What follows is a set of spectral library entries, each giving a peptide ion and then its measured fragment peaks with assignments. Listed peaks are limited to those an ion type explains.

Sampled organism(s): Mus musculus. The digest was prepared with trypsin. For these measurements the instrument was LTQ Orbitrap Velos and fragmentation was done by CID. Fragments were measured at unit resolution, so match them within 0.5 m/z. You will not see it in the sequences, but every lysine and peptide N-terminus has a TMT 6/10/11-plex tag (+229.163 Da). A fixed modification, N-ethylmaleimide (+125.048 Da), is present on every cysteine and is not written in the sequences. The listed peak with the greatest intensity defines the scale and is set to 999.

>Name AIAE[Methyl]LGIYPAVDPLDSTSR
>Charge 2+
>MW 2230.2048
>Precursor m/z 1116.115
'414.2': 69 b2 / '450.3': 169 y4 / '485.4': 163 b3 / '628.4': 203 b4 / '741.5': 249 b5
'775.4': 999 y7 / '776.4': 202 y7 M+1 / '798.4': 253 b6 / '911.6': 472 b7 / '912.5': 194 b7 M+1
'989.3': 60 y9 / '1074.6': 610 b8 / '1075.6': 75 b8 M+1 / '1157.6': 467 y11 / '1158.4': 85 y11 M+1
'1320.6': 419 y12 / '1321.6': 114 y12 M+1 / '1341.8': 90 b11 / '1433.6': 128 y13 / '1456.7': 743 b12
'1457.8': 215 b12 M+1 / '1490.6': 309 y14 / '1491.7': 125 y14 M+1 / '1603.8': 174 y15 / '1604.8': 60 y15 M+1
'1781.9': 127 b15 / '1817.7': 91 y17
Probability: 0.90